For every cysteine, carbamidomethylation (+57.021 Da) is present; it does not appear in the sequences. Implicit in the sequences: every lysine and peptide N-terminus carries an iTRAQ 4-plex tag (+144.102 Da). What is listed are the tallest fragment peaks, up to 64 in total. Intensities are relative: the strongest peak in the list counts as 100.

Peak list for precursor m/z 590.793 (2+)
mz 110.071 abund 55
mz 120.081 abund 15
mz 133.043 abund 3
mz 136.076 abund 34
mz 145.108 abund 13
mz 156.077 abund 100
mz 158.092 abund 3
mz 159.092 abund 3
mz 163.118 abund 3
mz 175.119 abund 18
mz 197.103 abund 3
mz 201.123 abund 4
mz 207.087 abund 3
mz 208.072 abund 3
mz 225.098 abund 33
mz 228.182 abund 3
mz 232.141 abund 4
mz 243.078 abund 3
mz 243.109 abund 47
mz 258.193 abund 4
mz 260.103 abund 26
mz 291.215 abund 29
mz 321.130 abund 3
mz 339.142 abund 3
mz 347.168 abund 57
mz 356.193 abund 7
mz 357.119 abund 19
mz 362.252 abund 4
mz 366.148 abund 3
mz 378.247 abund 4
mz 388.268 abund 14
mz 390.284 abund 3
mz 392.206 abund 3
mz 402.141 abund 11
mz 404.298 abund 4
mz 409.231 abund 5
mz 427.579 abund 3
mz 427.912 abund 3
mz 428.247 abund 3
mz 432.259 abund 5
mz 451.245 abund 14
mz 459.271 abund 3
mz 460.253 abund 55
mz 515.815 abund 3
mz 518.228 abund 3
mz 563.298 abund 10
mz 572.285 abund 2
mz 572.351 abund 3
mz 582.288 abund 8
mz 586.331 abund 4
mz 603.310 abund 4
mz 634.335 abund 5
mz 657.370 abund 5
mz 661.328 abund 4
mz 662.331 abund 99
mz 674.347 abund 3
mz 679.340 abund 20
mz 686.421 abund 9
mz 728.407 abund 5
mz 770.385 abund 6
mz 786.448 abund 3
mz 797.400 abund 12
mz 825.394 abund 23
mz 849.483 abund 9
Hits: {"SDIMAYLSH": "99%"}
Mods: only the fixed ones
Share of listed intensity explained: 64%
Bonds covered: 7 of 8
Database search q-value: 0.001
From protein: Epididymal secretory glutathione peroxidase (Gpx5, P21765)
Neutral mass: 1179.571 Da
Termini: one end was not made by the enzyme
Order not fixed by the main ion series: M4-A5
Peak labels:
156.077 y1
662.331 b5
347.168 b2
110.071 immonium H
460.253 b3
243.109 y2
136.076 immonium Y
225.098 y2-H2O
825.394 b6
145.108 tag ion
797.400 a6
356.193 y3
432.259 a3
634.335 a5
232.141 b1
201.123 int(LS)
366.148 int(MAY)
572.285 y5-H2O

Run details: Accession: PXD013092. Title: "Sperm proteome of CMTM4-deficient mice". The sample derives from Mus musculus. Peptides were produced with trypsin as the protease. These spectra were measured on Q Exactive.